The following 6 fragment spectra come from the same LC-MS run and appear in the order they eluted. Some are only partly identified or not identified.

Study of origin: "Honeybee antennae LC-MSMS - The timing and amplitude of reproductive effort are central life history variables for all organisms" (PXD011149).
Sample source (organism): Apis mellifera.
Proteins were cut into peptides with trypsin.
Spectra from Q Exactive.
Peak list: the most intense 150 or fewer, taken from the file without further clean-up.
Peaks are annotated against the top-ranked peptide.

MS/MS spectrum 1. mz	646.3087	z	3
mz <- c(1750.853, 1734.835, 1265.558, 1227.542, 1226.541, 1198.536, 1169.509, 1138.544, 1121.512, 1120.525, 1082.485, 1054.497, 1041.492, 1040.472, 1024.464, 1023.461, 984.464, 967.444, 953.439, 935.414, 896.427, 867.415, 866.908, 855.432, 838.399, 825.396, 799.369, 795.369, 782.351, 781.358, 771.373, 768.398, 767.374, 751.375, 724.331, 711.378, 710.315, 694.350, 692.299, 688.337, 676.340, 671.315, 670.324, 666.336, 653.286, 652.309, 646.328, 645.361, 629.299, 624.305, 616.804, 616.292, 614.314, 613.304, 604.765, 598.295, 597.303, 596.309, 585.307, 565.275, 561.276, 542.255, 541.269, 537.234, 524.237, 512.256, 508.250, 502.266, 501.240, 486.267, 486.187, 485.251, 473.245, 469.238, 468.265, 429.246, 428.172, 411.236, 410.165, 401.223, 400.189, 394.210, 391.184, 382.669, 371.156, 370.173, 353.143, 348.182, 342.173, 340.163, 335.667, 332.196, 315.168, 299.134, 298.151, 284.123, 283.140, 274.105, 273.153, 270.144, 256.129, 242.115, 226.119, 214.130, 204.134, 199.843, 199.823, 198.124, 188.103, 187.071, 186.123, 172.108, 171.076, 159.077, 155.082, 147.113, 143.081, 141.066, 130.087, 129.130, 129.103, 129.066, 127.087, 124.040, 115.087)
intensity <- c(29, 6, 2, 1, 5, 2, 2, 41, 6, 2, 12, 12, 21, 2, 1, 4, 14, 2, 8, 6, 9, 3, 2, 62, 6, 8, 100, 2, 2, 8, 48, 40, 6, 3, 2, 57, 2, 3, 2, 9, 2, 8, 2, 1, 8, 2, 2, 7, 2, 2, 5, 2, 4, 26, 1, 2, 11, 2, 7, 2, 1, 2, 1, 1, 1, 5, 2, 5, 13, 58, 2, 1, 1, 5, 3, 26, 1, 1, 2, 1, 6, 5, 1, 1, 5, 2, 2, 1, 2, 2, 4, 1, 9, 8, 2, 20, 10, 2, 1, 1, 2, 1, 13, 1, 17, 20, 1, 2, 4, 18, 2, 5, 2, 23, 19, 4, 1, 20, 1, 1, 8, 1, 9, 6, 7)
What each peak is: -
Peptide matches: unknown
Observed mass: 1935.904 Da

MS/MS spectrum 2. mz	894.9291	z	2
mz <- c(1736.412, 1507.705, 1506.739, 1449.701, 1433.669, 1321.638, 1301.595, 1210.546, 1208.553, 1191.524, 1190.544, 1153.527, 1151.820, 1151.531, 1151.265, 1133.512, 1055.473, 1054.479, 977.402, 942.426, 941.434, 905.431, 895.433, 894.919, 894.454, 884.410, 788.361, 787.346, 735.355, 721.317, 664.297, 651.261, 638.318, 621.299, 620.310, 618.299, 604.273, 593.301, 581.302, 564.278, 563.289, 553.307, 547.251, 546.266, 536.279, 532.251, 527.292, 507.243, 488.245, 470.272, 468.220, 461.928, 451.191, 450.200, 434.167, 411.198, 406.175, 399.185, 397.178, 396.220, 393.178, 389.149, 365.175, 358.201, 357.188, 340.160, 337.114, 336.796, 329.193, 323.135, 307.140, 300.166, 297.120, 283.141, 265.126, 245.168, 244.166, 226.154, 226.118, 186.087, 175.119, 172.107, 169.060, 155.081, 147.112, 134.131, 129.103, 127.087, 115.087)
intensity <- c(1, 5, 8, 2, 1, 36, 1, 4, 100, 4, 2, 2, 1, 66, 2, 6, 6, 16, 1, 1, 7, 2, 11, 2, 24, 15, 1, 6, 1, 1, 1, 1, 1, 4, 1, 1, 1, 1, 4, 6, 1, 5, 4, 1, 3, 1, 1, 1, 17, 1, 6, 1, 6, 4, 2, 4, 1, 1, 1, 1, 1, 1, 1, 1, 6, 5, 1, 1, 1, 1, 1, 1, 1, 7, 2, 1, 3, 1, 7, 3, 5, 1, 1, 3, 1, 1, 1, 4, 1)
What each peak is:
- y1 +R, 175.119
- y4 +P(ox)AE, 488.245
- y7 +P(ox)GE, 787.346
- y8 +P, 884.410
- y9 +G, 941.434
- y10 +P(ox), 1054.479
- y11 +P, 1151.531
- y12 +G, 1208.553
- y13 +I, 1321.638
- y14 +Q, 1449.701
- y15 +G, 1506.739
- b2 +GP, 155.081
- b3 +Q, 283.141
- b4 +G, 340.160
- b5 +Q, 468.220
- b6 +I, 581.302
- b7 +G, 638.318
- b10 +PP(ox)G, 905.431
- b14, 1301.595
- y3-H2O, 357.188
- y11-H2O, 1133.512
- y12-H2O, 1190.544
- y12-NH3, 1191.524
- b3-H2O, 265.126
- b4-NH3, 323.135
- b5-NH3, 451.191
- b6-H2O, 563.289
- b6-NH3, 564.278
- b7-H2O, 620.310
- b7-NH3, 621.299
- a2, 127.087
- a6, 553.307
- int(QG), 186.087
- int(PQ), 226.118
- int(QIGP), 396.220
- int(PQGQ), 411.198
Peptide matches:
1. GPQGQIGPP(ox)GPP(ox)GEP(ox)AER	0.75
Observed mass: 1787.844 Da

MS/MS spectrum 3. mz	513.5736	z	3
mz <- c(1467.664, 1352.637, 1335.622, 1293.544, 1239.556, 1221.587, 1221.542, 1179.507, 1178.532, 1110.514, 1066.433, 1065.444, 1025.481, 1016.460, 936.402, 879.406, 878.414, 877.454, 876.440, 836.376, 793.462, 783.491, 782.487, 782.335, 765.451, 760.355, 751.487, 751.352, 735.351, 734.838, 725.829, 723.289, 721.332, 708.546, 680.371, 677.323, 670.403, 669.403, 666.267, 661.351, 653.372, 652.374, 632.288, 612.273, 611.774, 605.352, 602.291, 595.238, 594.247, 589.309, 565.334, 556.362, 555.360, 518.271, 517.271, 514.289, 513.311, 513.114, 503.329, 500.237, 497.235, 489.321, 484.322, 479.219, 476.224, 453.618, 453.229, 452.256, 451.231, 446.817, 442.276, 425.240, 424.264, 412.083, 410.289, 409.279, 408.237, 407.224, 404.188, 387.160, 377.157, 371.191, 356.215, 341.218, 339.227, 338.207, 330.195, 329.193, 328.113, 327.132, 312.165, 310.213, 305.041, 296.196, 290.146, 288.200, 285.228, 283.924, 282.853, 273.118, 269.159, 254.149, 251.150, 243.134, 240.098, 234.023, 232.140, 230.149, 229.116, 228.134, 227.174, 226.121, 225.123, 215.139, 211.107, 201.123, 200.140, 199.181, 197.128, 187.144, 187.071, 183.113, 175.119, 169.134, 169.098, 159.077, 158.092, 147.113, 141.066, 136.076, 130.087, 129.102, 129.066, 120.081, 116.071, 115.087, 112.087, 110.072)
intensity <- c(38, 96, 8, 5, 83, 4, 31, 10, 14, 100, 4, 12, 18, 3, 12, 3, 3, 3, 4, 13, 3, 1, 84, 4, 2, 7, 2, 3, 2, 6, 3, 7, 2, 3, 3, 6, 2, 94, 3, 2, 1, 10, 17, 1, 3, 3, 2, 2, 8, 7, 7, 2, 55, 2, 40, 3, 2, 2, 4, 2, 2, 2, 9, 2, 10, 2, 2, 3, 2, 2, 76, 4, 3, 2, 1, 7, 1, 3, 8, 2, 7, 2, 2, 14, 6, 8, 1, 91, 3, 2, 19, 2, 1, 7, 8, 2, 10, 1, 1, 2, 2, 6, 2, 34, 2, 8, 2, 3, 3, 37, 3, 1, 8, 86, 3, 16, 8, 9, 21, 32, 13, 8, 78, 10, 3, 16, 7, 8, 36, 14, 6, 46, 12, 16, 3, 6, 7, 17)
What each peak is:
- y1 +R, 175.119
- y2 +D, 290.146
- y3 +N, 404.188
- y4 +L, 517.271
- y6 +QD, 760.355
- y10, 1239.556
- y11 +L, 1352.637
- y12 +D, 1467.664
- b2 +AD, 187.071
- b6, 666.267
- y1-NH3, 158.092
- y2-NH3, 273.118
- y3-NH3, 387.160
- y10-H2O, 1221.542
- y10-NH3 2+, 611.774
- y11-NH3, 1335.622
- y12-NH3 2+, 725.829
- a2, 159.077
- imm. R-NH3, 112.087
- y4 13C, 518.271
- y10-NH3 2+ 13C, 612.273
Peptide matches:
1. ADLESQLQDLNDR with a sodium ion in place of a proton (+21.982 Da); the site is not settled	0.90
Observed mass: 1537.699 Da

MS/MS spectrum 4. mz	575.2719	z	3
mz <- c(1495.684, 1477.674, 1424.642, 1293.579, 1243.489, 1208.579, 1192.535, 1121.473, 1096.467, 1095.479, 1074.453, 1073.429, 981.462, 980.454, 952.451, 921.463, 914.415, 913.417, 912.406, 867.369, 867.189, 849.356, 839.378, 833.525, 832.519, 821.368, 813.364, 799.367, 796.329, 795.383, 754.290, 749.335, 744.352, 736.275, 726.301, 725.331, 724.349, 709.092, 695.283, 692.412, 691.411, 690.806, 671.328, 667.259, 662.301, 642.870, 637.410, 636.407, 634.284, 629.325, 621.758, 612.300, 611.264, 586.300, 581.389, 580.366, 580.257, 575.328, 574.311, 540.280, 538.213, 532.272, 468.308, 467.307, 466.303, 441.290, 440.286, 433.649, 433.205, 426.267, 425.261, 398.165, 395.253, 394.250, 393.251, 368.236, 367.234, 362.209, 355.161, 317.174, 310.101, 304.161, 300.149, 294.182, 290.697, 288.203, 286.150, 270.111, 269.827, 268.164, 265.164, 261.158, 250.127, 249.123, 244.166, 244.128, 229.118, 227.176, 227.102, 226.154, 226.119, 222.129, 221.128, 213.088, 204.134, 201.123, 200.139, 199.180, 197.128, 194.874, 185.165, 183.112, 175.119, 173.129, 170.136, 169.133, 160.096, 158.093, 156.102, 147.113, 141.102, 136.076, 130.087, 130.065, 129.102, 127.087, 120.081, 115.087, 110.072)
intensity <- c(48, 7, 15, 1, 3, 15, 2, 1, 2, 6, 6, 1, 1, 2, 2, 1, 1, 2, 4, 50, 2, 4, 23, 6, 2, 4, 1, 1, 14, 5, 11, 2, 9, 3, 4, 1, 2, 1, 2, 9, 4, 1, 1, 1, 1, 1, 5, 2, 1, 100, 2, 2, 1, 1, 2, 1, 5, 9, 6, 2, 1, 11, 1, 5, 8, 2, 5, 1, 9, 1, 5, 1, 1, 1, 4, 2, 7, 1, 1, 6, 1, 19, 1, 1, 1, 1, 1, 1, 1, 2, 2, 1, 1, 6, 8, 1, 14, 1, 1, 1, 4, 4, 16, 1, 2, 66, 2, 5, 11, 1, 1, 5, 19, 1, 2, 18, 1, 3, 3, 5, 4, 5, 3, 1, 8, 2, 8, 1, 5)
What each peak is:
- y1 +R, 175.119
- y2 +E, 304.161
- y3 +E, 433.205
- y4 +V, 532.272
- y5 +P, 629.325
- y6 +D, 744.352
- y10, 1208.579
- y11 2+ +D, 662.301
- y12 +T, 1424.642
- y13 +A, 1495.684
- b2 +DL, 229.118
- b6, 667.259
- b7 +S, 754.290
- b8 +I, 867.369
- b9 +I, 980.454
- b10 +D, 1095.479
- b11 +P, 1192.535
- y1-NH3, 158.093
- y2-H2O, 286.150
- y5-NH3, 612.300
- y13-H2O, 1477.674
- b7-H2O, 736.275
- b8-H2O, 849.356
- a2, 201.123
- a8, 839.378
- int(PV-CO), 169.133
- int(PV), 197.128
- int(II-CO), 199.180
- int(DP), 213.088
- int(II), 227.176
- int(PV-CO) 13C, 170.136
- b9 13C, 981.462
Peptide matches:
1. DLATDESIIDPVEER, carrying a sodium ion in place of a proton (+21.982 Da) at an undetermined site	0.90
Observed mass: 1722.794 Da

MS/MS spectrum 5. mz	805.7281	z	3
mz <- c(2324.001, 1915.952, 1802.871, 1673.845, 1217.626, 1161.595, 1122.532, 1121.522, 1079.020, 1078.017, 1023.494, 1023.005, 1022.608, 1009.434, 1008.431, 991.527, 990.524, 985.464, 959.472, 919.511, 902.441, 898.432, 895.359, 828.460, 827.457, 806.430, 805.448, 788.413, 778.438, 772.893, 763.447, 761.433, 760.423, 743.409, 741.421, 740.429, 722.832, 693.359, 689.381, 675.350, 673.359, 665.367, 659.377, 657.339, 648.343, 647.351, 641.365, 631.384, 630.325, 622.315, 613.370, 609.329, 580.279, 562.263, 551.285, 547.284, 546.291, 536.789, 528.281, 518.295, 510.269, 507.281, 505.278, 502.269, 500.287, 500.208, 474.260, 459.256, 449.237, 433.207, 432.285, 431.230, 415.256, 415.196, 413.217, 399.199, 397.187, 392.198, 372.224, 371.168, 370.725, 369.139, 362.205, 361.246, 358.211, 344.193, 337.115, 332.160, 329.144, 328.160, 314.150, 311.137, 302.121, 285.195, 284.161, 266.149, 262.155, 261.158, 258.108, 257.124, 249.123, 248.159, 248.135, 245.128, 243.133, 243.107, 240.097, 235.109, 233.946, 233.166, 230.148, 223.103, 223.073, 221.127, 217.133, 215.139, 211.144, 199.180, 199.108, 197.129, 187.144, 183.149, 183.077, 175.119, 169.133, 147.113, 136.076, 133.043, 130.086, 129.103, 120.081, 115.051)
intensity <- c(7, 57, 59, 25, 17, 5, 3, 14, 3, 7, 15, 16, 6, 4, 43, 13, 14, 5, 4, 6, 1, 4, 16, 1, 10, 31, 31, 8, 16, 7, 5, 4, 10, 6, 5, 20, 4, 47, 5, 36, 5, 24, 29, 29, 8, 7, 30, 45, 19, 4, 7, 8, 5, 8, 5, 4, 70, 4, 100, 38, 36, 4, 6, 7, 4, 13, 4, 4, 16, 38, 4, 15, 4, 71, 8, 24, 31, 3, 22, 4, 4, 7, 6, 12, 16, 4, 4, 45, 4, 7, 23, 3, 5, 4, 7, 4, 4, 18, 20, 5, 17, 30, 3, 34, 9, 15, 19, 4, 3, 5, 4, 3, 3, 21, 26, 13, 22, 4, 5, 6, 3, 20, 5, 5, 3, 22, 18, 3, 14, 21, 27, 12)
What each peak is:
- y1 +K, 147.113
- y2 +T, 248.159
- y3 +I, 361.246
- y4 +A, 432.285
- y6 +EQ, 689.381
- y7 +A, 760.423
- y14 2+, 772.893
- y15 +E, 1673.845
- y16 +E, 1802.871
- y17 +L, 1915.952
- y18 2+ +E, 1023.005
- b1 +(carb)-A, 115.051
- b2 +Q, 243.107
- b3 +Q, 371.168
- b4 +E, 500.208
- y1-H2O, 129.103
- y1-NH3, 130.086
- y2-H2O, 230.148
- y4-NH3, 415.256
- y19-H2O 2+, 1078.017
- y7 13C, 761.433
Peptide matches:
1. (carb)-AQQELEEAEERADLAEQAITK	0.90
Precursor error: +2.6 ppm
Observed mass: 2414.162 Da

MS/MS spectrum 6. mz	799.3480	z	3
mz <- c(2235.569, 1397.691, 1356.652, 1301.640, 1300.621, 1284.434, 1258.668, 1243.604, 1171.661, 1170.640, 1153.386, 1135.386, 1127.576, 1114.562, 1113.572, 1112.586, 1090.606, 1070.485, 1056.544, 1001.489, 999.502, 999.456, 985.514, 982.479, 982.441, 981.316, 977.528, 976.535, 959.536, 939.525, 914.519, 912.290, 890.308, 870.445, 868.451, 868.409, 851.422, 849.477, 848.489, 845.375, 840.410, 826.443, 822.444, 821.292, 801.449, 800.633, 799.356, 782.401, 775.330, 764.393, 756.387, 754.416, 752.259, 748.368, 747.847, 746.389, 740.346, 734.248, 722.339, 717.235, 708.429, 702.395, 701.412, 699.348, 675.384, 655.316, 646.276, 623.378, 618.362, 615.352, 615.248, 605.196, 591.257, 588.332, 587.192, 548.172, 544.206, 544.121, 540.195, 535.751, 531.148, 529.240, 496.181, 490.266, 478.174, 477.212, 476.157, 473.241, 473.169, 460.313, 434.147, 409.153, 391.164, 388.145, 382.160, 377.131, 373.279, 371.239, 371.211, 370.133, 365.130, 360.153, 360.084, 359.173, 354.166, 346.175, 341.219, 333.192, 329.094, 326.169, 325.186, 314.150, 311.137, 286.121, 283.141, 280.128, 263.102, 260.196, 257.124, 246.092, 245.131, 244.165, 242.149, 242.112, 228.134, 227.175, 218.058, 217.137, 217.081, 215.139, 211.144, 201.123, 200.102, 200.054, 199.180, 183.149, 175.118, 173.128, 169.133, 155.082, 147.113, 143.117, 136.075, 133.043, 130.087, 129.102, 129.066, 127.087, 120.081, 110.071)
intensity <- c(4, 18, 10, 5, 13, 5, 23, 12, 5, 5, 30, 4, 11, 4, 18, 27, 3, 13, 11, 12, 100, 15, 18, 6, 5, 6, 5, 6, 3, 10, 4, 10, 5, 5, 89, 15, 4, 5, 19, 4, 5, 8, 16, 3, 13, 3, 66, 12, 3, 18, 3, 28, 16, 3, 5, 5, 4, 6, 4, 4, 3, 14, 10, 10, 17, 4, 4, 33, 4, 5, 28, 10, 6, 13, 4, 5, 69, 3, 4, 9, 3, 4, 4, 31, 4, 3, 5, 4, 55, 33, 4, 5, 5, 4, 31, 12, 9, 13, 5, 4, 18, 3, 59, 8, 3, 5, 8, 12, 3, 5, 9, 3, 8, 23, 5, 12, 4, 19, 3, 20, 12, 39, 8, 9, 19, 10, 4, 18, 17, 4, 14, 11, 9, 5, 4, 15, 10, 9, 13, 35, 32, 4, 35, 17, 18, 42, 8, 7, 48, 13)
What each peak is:
- y1 +K, 147.113
- y2 +L, 260.196
- y3 +L, 373.279
- y4 +S, 460.313
- y5 +Y, 623.378
- y6 +M, 754.416
- y7 +N, 868.451
- y8 +M, 999.502
- y9 +I, 1112.586
- y10 +M, 1243.604
- y11 +G, 1300.621
- y12 +P, 1397.691
- y12 2+, 699.348
- b4, 388.145
- b5 +C(cam), 548.172
- b6 +G, 605.196
- b7 +F, 752.259
- b8 +C(cam), 912.290
- b11 +SPG, 1153.386
- b12 +M, 1284.434
- y1-H2O, 129.102
- y1-NH3, 130.087
- y7-NH3, 851.422
- y8-NH3, 982.479
- b4-H2O, 370.133
- b5-NH3, 531.148
- b6-H2O, 587.192
- b7-H2O, 734.248
- b9-H2O, 981.316
- b11-H2O, 1135.386
- int(SPG), 242.112
- int(PGM), 286.121
- int(IMN), 359.173
- int(MNM), 377.131
- int(NMY), 409.153
- int(NMYS), 496.181
- int(MNMY), 540.195
- imm. F, 120.081
- imm. C(cam), 133.043
- imm. Y, 136.075
Peptide matches:
1. N(deam)GSQC(cam)GFC(cam)SPGMIMNMYSLLK	0.95
Precursor error: +3.4 ppm
Observed mass: 2395.022 Da